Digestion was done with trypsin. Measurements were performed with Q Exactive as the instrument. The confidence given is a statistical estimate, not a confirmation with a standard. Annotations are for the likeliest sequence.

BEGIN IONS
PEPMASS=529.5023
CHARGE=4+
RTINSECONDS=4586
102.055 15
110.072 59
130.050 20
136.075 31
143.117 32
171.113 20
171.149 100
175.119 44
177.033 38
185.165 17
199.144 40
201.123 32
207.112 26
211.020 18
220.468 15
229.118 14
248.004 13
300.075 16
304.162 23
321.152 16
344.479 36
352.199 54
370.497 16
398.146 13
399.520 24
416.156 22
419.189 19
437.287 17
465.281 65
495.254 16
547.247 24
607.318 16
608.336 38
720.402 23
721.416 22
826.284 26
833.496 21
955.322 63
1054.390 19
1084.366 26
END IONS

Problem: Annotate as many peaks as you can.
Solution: E immonium 102.055 | H immonium 110.072 | y1 175.119 | y2 304.162 | b3 352.199 | y3 419.189 | a4 437.287 | b4 465.281 | y4 547.247 | b7 720.402 | b8 833.496 | y5 955.322 | y6 1084.366

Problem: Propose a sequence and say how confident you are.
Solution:
#1 ITHLPTGIVVEC[Glutathione]QDER (confidence 90%)